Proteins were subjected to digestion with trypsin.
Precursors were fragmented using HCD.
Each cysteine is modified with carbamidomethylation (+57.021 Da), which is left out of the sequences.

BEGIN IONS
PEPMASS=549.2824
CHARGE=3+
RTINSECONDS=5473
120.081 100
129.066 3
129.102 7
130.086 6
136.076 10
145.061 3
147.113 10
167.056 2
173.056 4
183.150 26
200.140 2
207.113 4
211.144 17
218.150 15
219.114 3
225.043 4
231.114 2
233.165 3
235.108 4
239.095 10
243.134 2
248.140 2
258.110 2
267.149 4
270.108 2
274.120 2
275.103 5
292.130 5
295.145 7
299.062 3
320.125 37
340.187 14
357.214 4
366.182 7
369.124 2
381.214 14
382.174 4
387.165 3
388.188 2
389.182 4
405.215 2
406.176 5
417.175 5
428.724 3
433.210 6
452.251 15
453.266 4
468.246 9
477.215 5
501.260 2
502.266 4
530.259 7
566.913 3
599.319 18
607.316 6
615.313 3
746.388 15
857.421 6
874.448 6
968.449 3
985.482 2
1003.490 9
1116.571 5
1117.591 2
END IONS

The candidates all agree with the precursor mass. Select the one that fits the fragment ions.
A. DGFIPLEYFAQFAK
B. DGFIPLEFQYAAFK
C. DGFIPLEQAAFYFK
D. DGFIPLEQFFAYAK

D; DGFIPLEQFFAYAK.

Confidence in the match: 0.99
What each peak is: 120.081 -> Imm-F, 129.102 -> y(1)-H2O, 130.086 -> y(1)-NH3, 136.076 -> Imm-Y, 145.061 -> a(2), 147.113 -> y(1), 173.056 -> b(2), 183.150 -> internal IP-CO, 200.140 -> y(2)-H2O, 207.113 -> internal AY-CO, 211.144 -> internal IP, 218.150 -> y(2), 219.114 -> internal FA, 235.108 -> internal AY, 243.134 -> internal LE, 258.110 -> internal EQ, 267.149 -> internal FF-CO, 292.130 -> a(3), 295.145 -> internal FF, 320.125 -> b(3), 340.187 -> internal PLE, 366.182 -> internal FFA, 381.214 -> y(3), 382.174 -> internal FAY, 405.215 -> a(4), 433.210 -> b(4), 452.251 -> y(4), 468.246 -> internal PLEQ, 502.266 -> a(5), 530.259 -> b(5), 599.319 -> y(5), 607.316 -> y(10)²⁺, 615.313 -> internal PLEQF, 746.388 -> y(6), 857.421 -> y(7)-NH3, 874.448 -> y(7), 985.482 -> y(8)-H2O, 1003.490 -> y(8), 1116.571 -> y(9)